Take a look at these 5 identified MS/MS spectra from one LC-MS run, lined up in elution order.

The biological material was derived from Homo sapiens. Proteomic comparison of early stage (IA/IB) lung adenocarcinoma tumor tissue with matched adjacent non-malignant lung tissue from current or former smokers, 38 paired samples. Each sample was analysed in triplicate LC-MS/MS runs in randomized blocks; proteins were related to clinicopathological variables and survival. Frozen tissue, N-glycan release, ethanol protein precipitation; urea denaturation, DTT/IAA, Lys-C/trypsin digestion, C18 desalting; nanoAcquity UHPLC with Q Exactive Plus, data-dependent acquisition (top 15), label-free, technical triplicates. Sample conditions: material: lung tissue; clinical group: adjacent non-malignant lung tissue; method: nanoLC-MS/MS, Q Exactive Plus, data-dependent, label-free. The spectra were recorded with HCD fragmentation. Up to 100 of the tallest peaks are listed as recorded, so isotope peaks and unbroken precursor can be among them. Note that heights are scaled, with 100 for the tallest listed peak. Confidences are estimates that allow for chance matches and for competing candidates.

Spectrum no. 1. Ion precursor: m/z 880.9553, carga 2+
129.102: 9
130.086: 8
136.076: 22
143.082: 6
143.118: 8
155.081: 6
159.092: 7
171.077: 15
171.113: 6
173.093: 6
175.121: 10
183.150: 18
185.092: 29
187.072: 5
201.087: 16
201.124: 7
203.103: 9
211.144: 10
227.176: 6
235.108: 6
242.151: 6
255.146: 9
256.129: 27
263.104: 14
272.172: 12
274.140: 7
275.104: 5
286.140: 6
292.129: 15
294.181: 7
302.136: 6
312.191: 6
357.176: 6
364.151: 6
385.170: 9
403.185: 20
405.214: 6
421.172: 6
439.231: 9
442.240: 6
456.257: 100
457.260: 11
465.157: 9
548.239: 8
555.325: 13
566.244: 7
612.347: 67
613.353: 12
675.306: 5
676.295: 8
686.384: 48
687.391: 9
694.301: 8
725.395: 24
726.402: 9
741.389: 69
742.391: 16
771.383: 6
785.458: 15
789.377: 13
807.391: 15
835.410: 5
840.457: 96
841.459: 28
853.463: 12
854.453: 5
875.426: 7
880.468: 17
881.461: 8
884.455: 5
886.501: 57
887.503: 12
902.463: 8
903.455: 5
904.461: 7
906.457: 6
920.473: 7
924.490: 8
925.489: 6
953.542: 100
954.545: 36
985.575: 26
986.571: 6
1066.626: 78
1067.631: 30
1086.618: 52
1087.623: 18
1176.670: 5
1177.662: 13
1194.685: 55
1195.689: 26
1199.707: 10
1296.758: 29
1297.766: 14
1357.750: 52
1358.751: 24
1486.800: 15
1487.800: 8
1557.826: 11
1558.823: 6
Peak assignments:
175.121 y1
272.172 y2
456.257 y4
555.325 y5
612.347 y6
741.389 y7
840.457 y8
953.542 y9
1066.626 y10
1194.685 y11
1357.750 y12
1486.800 y13
1557.826 y14
203.103 b2
274.140 b3
403.185 b4
566.244 b5
694.301 b6
807.391 b7
920.473 b8
255.146 y2-NH3
439.231 y4-NH3
1176.670 y11-H2O
1177.662 y11-NH3
185.092 b2-H2O
256.129 b3-H2O
385.170 b4-H2O
548.239 b5-H2O
676.295 b6-H2O
789.377 b7-H2O
902.463 b8-H2O
903.455 b8-NH3
880.468 p 2+
155.081 internal TA-H2O
173.093 internal TA
187.072 internal EG
201.087 internal AE
227.176 internal LL
242.151 internal QL
286.140 internal VEG
292.129 internal YQ
302.136 internal TAE
364.151 internal AEY
405.214 internal YQL
421.172 internal EYQ
136.076 immonium Y
457.260 y4 isotope
613.353 y6 isotope
742.391 y7 isotope
841.459 y8 isotope
904.461 b8-NH3 isotope
954.545 y9 isotope
1067.631 y10 isotope
1195.689 y11 isotope
1358.751 y12 isotope
1487.800 y13 isotope
1558.823 y14 isotope
Plausible peptides: {"TTAEYQLLVEGVPSPR at M+1": "good"}
Intensity explained: 69%
Order not fixed by the main ion series: P13-S14

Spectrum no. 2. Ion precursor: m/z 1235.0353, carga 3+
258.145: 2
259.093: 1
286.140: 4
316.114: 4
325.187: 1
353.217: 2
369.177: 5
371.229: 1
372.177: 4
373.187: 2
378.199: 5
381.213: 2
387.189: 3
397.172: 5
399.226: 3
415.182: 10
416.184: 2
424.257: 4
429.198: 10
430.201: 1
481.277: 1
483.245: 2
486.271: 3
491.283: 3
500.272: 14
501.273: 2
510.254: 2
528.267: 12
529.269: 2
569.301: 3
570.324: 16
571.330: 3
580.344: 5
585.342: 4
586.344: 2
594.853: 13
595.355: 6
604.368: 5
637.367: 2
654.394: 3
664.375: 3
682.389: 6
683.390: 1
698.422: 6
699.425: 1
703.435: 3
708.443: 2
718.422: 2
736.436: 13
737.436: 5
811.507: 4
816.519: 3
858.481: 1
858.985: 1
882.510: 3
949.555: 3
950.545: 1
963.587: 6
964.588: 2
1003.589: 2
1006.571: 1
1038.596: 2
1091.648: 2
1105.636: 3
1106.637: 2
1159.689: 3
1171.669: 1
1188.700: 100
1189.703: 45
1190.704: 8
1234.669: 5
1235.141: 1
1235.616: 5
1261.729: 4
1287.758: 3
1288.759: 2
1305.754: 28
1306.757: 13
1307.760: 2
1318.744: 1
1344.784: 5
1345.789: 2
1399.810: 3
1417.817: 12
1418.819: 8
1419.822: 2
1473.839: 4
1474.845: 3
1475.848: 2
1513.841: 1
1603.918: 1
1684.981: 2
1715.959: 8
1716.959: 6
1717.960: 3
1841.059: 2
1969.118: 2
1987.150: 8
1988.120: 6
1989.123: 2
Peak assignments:
378.199 y4
491.283 y5
604.368 y6
703.435 y7
816.519 y8
963.587 y9
1091.648 y10
1188.700 y11
594.853 y11 2+
1287.758 y12
1344.784 y13
1473.839 y14
1715.959 y16
858.481 y16 2+
1988.120 b17
1171.669 y11-NH3
258.145 internal LGS
259.093 internal EE
286.140 internal EGV
316.114 internal EEG
325.187 internal VPQ
372.177 internal IEE
373.187 internal PQF
415.182 internal EEGV
429.198 internal IEEG
486.271 internal PQFL
585.342 internal PQFLV
698.422 internal PQFLVL
416.184 internal EEGV isotope
430.201 internal IEEG isotope
586.344 internal PQFLV isotope
595.355 y11 2+ isotope
699.425 internal PQFLVL isotope
858.985 y16 2+ isotope
964.588 y9 isotope
1189.703 y11 isotope
1190.704 y11 2nd isotope
1288.759 y12 isotope
1345.789 y13 isotope
1474.845 y14 isotope
1475.848 y14 2nd isotope
1716.959 y16 isotope
1717.960 y16 2nd isotope
1989.123 b17 isotope
Plausible peptides: {"ALEYVSRNIFKRPLGSRIEEGVPQFLVLISSGK": "good"}
Error: +5.9 ppm
Intensity explained: 56%
Taxon: Homo sapiens
Order not fixed by the main ion series: A1-R17, I18-E19, S30-K33

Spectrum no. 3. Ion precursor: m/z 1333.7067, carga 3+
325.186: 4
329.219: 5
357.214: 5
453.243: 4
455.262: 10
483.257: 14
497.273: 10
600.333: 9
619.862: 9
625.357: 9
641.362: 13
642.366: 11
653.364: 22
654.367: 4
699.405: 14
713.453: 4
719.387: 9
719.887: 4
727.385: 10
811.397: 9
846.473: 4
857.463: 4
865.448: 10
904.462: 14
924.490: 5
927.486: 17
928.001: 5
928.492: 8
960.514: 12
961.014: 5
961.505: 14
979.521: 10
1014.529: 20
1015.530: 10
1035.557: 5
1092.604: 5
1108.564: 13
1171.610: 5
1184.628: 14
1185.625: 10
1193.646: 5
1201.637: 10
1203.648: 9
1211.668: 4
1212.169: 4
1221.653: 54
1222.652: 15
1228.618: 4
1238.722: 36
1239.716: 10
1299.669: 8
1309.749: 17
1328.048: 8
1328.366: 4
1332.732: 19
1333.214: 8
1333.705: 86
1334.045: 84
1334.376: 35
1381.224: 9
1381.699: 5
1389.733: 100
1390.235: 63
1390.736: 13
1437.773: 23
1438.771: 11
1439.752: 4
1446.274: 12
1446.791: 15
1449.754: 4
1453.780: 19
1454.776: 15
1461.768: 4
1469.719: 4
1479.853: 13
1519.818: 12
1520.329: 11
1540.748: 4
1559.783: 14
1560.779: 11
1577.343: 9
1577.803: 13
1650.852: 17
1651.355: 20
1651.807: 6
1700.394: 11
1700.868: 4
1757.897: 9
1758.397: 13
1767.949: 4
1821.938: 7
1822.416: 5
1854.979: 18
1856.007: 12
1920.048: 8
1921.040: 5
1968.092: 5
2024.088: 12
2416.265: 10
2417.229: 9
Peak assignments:
713.453 y7
1238.722 y12
619.862 y12 2+
1309.749 y13
1479.853 y15
1767.949 y17
1854.979 y18
928.001 y18 2+
1968.092 y19
1211.668 y23 2+
1389.733 y27 2+
1446.274 y28 2+
1519.818 y29 2+
1577.343 y30 2+
1650.852 y31 2+
1700.394 y32 2+
1757.897 y33 2+
1821.938 y34 2+
357.214 b4
600.333 b6
699.405 b7
846.473 b8
961.505 b9
1108.564 b10
1221.653 b11
1577.803 b15
1437.773 y28-NH3 2+
1203.648 b11-H2O
1559.783 b15-H2O
329.219 a4
1328.048 p-NH3 3+
1333.705 p 3+
455.262 internal QLNV
1212.169 y23 2+ isotope
1222.652 b11 isotope
1239.716 y12 isotope
1334.045 p 3+ isotope
1334.376 p 3+ 2nd isotope
1390.235 y27 2+ isotope
1390.736 y27 2+ 2nd isotope
1520.329 y29 2+ isotope
1560.779 b15-H2O isotope
1651.355 y31 2+ isotope
1758.397 y33 2+ isotope
Plausible peptides: {"SVGIKDVFDFIPGSDQLNVISC(+57.02)QGLAPSQGRPGLSLVK": "good"}
Error: +1.2 ppm
Intensity explained: 63%
Taxon: Homo sapiens
Order not fixed by the main ion series: S1-I4, P12-D15, Q16-V19, C22-Q23, G24-L25, P27-R31, P32-K38

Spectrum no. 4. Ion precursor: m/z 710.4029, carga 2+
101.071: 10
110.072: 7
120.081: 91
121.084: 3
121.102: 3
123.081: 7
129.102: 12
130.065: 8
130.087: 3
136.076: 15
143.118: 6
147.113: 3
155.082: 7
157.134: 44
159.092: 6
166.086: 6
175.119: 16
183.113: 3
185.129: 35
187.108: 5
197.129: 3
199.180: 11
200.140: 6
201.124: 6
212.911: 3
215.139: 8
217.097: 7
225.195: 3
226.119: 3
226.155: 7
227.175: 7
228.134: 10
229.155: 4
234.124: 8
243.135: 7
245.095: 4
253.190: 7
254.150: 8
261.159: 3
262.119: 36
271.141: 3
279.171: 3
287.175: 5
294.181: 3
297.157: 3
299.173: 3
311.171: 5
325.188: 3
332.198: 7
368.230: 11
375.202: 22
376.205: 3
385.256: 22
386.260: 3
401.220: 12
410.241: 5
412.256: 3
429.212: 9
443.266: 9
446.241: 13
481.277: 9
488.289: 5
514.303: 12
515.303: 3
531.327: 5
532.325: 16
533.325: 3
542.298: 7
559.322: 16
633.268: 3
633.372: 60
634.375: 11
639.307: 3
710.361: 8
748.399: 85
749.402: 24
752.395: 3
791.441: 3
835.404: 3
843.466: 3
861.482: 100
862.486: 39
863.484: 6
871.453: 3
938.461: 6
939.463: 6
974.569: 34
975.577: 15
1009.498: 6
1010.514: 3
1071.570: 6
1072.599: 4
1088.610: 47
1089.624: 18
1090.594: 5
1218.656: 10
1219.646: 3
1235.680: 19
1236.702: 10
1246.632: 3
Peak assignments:
175.119 y1
385.256 y3
532.325 y4
633.372 y5
748.399 y6
861.482 y7
974.569 y8
1088.610 y9
1235.680 y10
185.129 b2
332.198 b3
446.241 b4
559.322 b5
368.230 y3-NH3
843.466 y7-H2O
1218.656 y10-NH3
429.212 b4-NH3
542.298 b5-NH3
871.453 b8-NH3
157.134 a2
531.327 a5
199.180 internal LI-CO
200.140 internal NL-CO
227.175 internal LI
228.134 internal NL
234.124 internal FN-CO
261.159 internal LF
262.119 internal FN
375.202 internal LFN
488.289 internal LFNL
120.081 immonium F
121.084 immonium F isotope
376.205 internal LFN isotope
386.260 y3 isotope
533.325 y4 isotope
634.375 y5 isotope
749.402 y6 isotope
862.486 y7 isotope
863.484 y7 2nd isotope
975.577 y8 isotope
1089.624 y9 isotope
Plausible peptides: {"ALFNLIDTFPLR": "firm"}
Error: -0.7 ppm
Intensity explained: 73%
Taxon: Homo sapiens
Order not fixed by the main ion series: A1-L2, P10-L11

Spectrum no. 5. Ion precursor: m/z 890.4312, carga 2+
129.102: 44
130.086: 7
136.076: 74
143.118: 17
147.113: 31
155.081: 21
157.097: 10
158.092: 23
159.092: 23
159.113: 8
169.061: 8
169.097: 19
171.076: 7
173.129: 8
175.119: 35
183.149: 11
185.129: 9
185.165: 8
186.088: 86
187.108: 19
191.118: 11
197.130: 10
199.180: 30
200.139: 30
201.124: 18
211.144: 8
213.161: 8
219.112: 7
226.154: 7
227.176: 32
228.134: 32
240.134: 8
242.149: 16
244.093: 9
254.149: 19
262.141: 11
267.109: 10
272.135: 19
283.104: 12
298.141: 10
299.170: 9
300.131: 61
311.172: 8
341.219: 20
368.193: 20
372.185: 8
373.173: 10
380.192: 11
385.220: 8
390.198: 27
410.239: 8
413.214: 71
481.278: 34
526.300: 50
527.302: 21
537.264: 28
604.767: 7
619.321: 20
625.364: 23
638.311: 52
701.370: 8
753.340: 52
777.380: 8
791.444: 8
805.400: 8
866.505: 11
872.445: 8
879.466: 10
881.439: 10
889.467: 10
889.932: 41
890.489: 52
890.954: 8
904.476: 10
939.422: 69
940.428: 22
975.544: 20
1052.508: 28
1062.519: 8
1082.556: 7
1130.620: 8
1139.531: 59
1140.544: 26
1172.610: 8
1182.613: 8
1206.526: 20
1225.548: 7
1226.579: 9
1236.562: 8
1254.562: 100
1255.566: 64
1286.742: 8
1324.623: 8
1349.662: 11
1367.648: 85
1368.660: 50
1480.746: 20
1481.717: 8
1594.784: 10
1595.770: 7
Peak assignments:
147.113 y1
262.141 y2
390.198 y3
537.264 y4
638.311 y5
753.340 y6
939.422 y7
1052.508 y8
1139.531 y9
1254.562 y10
1367.648 y11
1480.746 y12
1594.784 y13
186.088 b2
300.131 b3
413.214 b4
526.300 b5
129.102 y1-H2O
130.086 y1-NH3
372.185 y3-H2O
373.173 y3-NH3
1236.562 y10-H2O
169.061 b2-NH3
283.104 b3-NH3
1226.579 b11-NH3
158.092 a2
272.135 a3
385.220 a4
881.439 p-H2O 2+
173.129 internal SL-CO
199.180 internal LL-CO
200.139 internal NL-CO
201.124 internal SL
227.176 internal LL
228.134 internal NL
244.093 internal QN(+0.98)
299.170 internal ANL
341.219 internal NLL
159.092 immonium W
527.302 b5 isotope
940.428 y7 isotope
1140.544 y9 isotope
1255.566 y10 isotope
1368.660 y11 isotope
Plausible peptides: {"NANLLDSLWDTFQN(+0.98)K": "firm"}
Error: +0.2 ppm
Intensity explained: 64%
Taxon: Homo sapiens
Order not fixed by the main ion series: N1-A2